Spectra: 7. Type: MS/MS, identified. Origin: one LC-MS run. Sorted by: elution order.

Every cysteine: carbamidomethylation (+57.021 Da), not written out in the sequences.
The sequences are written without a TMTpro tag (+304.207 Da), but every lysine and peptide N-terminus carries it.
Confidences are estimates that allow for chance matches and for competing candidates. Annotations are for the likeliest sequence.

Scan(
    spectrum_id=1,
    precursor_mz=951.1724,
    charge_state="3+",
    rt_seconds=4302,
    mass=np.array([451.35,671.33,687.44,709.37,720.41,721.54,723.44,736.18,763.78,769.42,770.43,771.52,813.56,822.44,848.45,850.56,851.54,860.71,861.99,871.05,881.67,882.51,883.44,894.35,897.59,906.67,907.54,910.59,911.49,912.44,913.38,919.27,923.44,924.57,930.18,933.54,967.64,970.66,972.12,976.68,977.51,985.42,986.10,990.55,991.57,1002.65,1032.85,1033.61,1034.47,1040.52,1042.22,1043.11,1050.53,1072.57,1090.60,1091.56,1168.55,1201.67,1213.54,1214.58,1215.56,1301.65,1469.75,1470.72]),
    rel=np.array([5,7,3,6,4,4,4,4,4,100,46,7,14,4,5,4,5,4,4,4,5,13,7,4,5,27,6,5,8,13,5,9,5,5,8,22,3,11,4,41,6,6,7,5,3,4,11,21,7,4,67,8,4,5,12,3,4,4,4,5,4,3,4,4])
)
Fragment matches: y7 = 769.42, y8 = 882.51, y10 = 1040.52, y19^2+ = 881.67, y23^2+ = 1002.65, b5 = 720.41, b7 = 848.45, b10 = 1033.61, b14 = 1301.65, b16 = 1469.75, b18^2+ = 813.56, b19^2+ = 871.05, b20^2+ = 906.67, b23^2+ = 1042.22, b11-H2O = 1072.57, b22-H2O^2+ = 976.68, b23-H2O^2+ = 1032.85, b11 or b24^2+ = 1090.60, y7 13C = 770.43, y8 13C = 883.44, b10 13C = 1034.47, b16 13C = 1470.72
Possible identities:
  GSTGLGAGGAGPGGPAGVDASALPPPVGFR | 90%
Monoisotopic mass: 2850.4949 Da

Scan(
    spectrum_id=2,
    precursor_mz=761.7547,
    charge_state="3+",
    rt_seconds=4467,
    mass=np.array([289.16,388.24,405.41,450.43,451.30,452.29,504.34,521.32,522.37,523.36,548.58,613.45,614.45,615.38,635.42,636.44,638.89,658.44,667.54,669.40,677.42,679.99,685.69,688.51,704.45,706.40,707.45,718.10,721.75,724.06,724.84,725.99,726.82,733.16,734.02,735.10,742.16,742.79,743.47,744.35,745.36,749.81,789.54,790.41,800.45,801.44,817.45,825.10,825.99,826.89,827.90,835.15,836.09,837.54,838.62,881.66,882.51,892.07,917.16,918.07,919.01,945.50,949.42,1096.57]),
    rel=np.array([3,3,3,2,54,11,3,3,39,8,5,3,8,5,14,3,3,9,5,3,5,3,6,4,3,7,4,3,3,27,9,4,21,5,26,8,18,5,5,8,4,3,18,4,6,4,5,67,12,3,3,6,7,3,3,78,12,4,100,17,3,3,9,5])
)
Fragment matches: y1 = 451.30, y2 = 522.37, y3 = 635.42, y4 = 706.40, y5 = 837.54, y11^2+ = 734.02, b5 = 704.45, b6 = 817.45, b7 = 945.50, b12^2+ = 724.06, b13^2+ = 789.54, b14^2+ = 825.10, b15^2+ = 881.66, b16^2+ = 917.16, b11-H2O^2+ = 658.44, y1 13C = 452.29, y2 13C = 523.36, y3 13C = 636.44, y4 13C = 707.45
Possible identities:
  AAAGELQEDSGLMALAK | 99%
Monoisotopic mass: 2282.2437 Da

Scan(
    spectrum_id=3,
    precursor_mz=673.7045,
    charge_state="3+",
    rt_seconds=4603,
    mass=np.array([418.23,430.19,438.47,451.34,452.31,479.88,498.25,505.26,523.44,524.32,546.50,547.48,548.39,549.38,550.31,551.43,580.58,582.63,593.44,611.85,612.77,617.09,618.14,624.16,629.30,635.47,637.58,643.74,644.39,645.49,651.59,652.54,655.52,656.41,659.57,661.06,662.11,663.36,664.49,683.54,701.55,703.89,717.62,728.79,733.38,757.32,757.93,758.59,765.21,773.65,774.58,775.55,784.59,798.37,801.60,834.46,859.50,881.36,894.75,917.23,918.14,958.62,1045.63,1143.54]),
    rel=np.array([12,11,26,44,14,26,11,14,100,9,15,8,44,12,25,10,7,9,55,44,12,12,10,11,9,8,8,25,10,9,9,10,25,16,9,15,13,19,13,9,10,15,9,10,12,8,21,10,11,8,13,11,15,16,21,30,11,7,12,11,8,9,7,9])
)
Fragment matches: y4 = 505.26, y6 = 733.38, y7 = 834.46, b2 = 546.50, b3 = 659.57, b5 = 859.50, b6 = 958.62, b8^2+ = 593.44, b10^2+ = 701.55, b11^2+ = 757.93, y3 or b1 = 418.23, y14^2+ or b12^2+ = 801.60
Possible identities:
  LQLEAVNITDLSENR | 90%
Monoisotopic mass: 2018.0969 Da

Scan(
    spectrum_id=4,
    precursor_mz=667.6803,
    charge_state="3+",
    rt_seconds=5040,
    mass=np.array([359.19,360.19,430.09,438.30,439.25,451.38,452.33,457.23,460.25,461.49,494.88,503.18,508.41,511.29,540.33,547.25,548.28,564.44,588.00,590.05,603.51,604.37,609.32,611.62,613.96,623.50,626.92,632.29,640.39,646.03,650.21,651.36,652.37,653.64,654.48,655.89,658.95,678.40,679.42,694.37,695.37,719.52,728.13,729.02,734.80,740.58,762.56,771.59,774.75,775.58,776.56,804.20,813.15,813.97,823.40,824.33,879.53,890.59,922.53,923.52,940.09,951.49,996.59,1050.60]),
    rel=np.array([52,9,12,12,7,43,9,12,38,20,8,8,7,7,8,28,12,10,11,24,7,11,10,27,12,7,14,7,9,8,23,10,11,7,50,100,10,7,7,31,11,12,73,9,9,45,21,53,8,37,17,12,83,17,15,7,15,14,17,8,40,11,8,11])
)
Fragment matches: y3 = 359.19, y4 = 460.25, y5 = 547.25, y6 = 694.37, y7 = 823.40, y8 = 951.49, y9^2+ = 540.33, y10^2+ = 613.96, b4 = 775.58, b5 = 922.53, b6 = 1050.60, b7^2+ = 590.05, b8^2+ = 654.48, b10^2+ = 771.59, b10-H2O^2+ = 762.56, b11-H2O^2+ = 813.15, y12^2+ or b9^2+ = 728.13, y3 13C = 360.19, y5 13C = 548.28, y6 13C = 695.37, b4 13C = 776.56, y7 13C = 824.33, b5 13C = 923.52
Possible identities:
  LEDIFQQEFSTPSR | 99%
Monoisotopic mass: 2000.0176 Da

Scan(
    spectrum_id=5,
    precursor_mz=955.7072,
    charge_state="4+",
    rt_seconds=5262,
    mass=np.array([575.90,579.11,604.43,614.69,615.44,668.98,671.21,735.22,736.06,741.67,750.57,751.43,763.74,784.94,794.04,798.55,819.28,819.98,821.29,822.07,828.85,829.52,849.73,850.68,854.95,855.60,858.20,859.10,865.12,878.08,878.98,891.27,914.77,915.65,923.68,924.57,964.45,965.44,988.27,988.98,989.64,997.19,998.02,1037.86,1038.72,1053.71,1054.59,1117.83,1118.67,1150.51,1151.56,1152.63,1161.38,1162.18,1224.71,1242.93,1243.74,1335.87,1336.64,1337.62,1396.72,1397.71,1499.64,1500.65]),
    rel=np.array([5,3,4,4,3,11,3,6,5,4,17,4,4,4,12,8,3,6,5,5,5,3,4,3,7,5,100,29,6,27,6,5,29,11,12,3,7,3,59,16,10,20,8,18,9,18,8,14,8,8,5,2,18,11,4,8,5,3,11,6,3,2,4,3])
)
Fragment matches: y16^2+ = 858.20, y17^2+ = 914.77, y18^2+ = 988.27, y19^2+ = 1037.86, y20^2+ = 1117.83, y21^2+ = 1161.38, y24^2+ = 1335.87, b6 = 964.45, b7 = 1150.51, b9 = 1336.64, b9^2+ = 668.98, b10 = 1499.64, b10^2+ = 750.57, b11^2+ = 794.04, b13^2+ = 923.68, b14^2+ = 997.19, b15^2+ = 1053.71, y26-H2O^3+ = 989.64, b6 13C = 965.44, b7 13C = 1151.56, b9 13C = 1337.62, b10 13C = 1500.65
Possible identities:
  VDSDDQWGEYSCVFLPEPMGTANIQLHGPPR | 90%
Monoisotopic mass: 3818.7993 Da

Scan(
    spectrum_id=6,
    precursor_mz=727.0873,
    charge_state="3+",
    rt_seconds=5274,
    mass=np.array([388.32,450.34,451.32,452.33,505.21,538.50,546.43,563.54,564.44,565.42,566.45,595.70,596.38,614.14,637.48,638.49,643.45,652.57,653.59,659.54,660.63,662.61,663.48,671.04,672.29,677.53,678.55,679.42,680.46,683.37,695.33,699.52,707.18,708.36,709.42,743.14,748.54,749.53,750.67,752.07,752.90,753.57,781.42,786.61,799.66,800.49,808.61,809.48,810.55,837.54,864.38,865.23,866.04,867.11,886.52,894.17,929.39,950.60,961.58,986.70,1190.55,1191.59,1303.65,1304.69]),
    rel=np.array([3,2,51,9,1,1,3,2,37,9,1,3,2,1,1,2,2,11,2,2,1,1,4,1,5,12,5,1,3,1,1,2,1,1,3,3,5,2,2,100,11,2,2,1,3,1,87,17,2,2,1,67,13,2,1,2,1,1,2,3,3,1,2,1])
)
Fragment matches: y1 = 451.32, y2 = 564.44, y3 = 677.53, y4 = 748.54, b8 = 1190.55, b9 = 1303.65, b9^2+ = 652.57, b11^2+ = 752.07, b12^2+ = 808.61, b13^2+ = 865.23, y2-H2O = 546.43, y3-H2O = 659.54, b11-H2O^2+ = 743.14, b12-H2O^2+ = 799.66, y1 13C = 452.33, y2 13C = 565.42, y3 13C = 678.55, y4 13C = 749.53, b8 13C = 1191.59, b9 13C = 1304.69
Possible identities:
  LGLQDDEDLQALLK | 90%
Monoisotopic mass: 2178.2393 Da

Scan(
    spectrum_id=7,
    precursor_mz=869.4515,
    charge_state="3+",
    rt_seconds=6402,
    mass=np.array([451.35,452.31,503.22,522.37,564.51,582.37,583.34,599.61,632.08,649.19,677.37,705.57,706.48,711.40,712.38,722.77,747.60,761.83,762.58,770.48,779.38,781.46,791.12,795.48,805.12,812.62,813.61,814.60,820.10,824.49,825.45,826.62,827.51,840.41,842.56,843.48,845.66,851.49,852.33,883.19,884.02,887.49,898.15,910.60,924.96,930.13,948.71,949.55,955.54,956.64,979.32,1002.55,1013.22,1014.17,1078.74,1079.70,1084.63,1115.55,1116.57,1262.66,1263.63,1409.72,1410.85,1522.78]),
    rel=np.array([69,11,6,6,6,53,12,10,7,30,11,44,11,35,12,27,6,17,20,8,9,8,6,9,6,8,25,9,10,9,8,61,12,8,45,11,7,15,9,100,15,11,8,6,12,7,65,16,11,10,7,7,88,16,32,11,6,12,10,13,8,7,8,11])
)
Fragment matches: y1 = 451.35, y2 = 582.37, y3 = 711.40, y4 = 842.56, y5 = 955.54, y6 = 1084.63, y7^2+ = 599.61, b3 = 677.37, b5 = 887.49, b6 = 1002.55, b7 = 1115.55, b8 = 1262.66, b8^2+ = 632.08, b9 = 1409.72, b9^2+ = 705.57, b10 = 1522.78, b10^2+ = 761.83, b11^2+ = 826.62, b12^2+ = 883.19, b13^2+ = 948.71, b14^2+ = 1013.22, b15^2+ = 1078.74, y4-H2O = 824.49, y11-H2O^2+ = 851.49, y1 13C = 452.31, y2 13C = 583.34, y3 13C = 712.38, y4 13C = 843.48, b7 13C = 1116.57, b8 13C = 1263.63, b9 13C = 1410.85
Possible identities:
  QDEPIDLFM[Oxidation]IEIMEMK | 99%
Monoisotopic mass: 2605.3339 Da

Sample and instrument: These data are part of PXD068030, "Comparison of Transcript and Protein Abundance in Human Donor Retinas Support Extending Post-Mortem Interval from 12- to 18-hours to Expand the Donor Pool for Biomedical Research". The origin of the sample is Homo sapiens. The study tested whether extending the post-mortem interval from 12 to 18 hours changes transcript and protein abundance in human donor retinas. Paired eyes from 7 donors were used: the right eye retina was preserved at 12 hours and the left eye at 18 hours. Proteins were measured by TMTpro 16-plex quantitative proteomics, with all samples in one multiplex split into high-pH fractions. Sample conditions: material: retina (macular punch inferior to fovea); mixed in multiplex: post-mortem interval 12 h and 18 h, 7 donors; fraction: high pH fraction 26% acetonitrile. Cleaved with trypsin. Run on Orbitrap Eclipse, fragmented with CID. MS2 resolution: low (0.5 m/z tolerance).